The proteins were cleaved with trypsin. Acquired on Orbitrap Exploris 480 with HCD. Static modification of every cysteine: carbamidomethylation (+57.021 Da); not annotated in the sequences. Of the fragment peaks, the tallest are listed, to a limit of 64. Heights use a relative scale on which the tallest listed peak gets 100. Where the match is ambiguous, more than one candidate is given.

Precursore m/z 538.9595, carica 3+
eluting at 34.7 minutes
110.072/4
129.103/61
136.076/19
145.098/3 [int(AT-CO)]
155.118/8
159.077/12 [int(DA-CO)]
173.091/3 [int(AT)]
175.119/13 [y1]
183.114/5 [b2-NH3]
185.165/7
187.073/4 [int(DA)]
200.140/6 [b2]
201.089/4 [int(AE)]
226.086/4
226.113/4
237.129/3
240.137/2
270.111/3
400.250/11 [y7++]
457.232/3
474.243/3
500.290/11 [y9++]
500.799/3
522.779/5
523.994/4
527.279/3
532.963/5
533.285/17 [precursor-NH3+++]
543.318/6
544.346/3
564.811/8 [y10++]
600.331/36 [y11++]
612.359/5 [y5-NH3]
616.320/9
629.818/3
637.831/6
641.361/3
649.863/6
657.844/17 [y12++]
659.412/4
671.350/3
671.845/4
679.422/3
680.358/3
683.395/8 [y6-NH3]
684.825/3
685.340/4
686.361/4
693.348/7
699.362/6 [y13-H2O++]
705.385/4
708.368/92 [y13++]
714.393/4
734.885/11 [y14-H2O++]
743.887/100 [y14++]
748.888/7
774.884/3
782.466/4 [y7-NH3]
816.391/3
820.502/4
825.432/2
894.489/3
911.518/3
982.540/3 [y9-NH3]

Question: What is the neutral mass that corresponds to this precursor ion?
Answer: (m/z − 1.00728) × 3 = 1613.857 Da.

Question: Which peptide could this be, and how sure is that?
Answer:
1) KATDAEAEVAALNRR | 0.99